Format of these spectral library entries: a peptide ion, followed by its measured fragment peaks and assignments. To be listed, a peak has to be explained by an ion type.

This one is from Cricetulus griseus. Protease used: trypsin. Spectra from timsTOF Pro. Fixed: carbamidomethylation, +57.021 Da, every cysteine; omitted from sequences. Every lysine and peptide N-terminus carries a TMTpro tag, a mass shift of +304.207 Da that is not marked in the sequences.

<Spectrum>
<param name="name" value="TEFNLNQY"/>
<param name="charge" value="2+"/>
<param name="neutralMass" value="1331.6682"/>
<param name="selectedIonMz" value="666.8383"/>
<m_z>120.08 136.07 406.27 407.16 507.30 535.30 654.37 664.36 682.37 768.42 796.41 881.51 909.50 1023.54</m_z>
<height>89.0 40.5 17.1 2.6 7.1 49.1 13.7 3.5 56.8 17.1 100.0 7.1 10.7 7.4</height>
<annotation>"F immonium" "Y immonium" "b1" "y3-NH3" "a2" "b2" "a3" "b3-H2O" "b3" "a4" "b4" "a5" "b5" "b6"</annotation>
</Spectrum>
P(correct): 0.95